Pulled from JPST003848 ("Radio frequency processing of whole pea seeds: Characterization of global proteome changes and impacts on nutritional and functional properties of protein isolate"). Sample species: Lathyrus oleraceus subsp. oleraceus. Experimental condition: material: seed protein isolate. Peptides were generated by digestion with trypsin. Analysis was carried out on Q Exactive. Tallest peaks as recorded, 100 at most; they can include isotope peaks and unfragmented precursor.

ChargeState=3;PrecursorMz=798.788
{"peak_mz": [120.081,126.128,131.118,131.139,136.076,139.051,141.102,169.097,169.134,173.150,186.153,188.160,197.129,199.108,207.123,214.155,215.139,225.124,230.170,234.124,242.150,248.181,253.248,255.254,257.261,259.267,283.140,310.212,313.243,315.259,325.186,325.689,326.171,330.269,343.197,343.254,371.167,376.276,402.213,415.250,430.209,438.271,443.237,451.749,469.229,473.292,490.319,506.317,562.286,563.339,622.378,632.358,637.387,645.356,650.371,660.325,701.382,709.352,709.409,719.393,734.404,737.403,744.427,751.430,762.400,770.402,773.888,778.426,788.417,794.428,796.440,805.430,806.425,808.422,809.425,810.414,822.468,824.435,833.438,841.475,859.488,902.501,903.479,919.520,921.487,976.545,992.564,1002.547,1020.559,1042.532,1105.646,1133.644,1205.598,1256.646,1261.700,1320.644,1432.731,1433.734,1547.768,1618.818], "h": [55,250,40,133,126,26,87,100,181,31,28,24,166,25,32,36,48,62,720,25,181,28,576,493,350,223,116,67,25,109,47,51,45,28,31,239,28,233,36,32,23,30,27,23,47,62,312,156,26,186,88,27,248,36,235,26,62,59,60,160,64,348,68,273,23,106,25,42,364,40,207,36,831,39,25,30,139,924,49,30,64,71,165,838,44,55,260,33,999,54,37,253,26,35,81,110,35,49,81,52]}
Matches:
* [TMT6plex]-LYGSSSPVLQLTPANFNK[TMT6plex] | high
Calculated monoisotopic mass: 2393.3360 Da; Intensity explained: 72%; Backbone bonds with an ion: 16 of 17; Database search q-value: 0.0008; Source protein: protein disulfide-isomerase (KIW84_020884, A0A9D4Y8K6); Location: 24-41; Protein's organism: Pisum sativum; Neutral mass: 2393.342 Da; Peptide ends: one end was not made by the enzyme; Order not shown by the fragments: L11-T12
Ions assigned: 120.081 F immonium, 126.128 tag reporter, 131.139 tag reporter, 136.076 Y immonium, 141.102 int(PA-CO), 169.097 int(PA), 169.134 int(PV-CO), 197.129 int(PV), 199.108 int(TP), 214.155 int(LQ-CO), 215.139 int(LT), 230.170 tag ion, 242.150 int(LQ), 283.140 int(PAN), 310.212 int(PVL), 315.259 a1, 325.186 int(QLT-H2O), 343.197 int(QLT), 343.254 b1, 376.276 y1, 430.209 int(PANF), 438.271 int(PVLQ), 451.749 y6-NH3++, 473.292 y2-NH3, 490.319 y2, 506.317 b2, 563.339 b3, 622.378 a4, 632.358 b4-H2O, 637.387 y3, 650.371 b4, 709.409 a5, 719.393 b5-H2O, 734.404 y4-NH3, 737.403 b5, 751.430 y4, 796.440 a6, 806.425 b6-H2O, 822.468 y5, 824.435 b6, 902.501 y6-NH3, 903.479 b7-H2O, 919.520 y6, 921.487 b7, 992.564 a8, 1002.547 b8-H2O, 1020.559 b8, 1105.646 a9, 1133.644 b9, 1261.700 b10